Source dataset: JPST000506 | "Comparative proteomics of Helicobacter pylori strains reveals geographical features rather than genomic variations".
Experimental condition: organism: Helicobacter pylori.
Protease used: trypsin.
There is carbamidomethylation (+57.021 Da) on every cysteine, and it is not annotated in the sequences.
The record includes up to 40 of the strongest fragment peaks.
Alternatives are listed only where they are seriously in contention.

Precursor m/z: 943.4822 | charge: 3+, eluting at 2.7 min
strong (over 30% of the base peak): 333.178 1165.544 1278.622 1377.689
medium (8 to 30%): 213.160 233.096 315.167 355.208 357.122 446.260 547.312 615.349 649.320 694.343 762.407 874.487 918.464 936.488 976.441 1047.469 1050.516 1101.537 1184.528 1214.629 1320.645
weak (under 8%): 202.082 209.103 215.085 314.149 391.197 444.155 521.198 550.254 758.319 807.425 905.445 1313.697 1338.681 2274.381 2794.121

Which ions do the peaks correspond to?
- y11+, 1278.622
- y10+, 1165.544
- y12+, 1377.689
- y3+, 333.178
- y6+, 694.343
- y9+, 1050.516
- b9-H2O+, 918.464
- y5+, 547.312
- y11-CH4SO+, 1214.629
- b7+, 762.407
- y4+, 446.260
- y10-CH4SO+, 1101.537
- b6+, 649.320
- b2+, 213.160
- b13-H2O+, 1320.645
- y3-H2O+, 315.167
- int(PFSAIV), 615.349
- b13+, 1338.681
- y7+, 807.425
- y12-CH4SO+, 1313.697

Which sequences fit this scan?
LVSSDFISSPFSAIVIDDQIM(+15.99)TIGEK
Certainty: confident, 98%
Alternative assignments: none close

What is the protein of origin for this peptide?
Glyceraldehyde-3-phosphate dehydrogenase (AM496_01705, A0ABD4B6X4, Helicobacter pylori), residues 277 to 302; number of other genes with the same peptide: 13.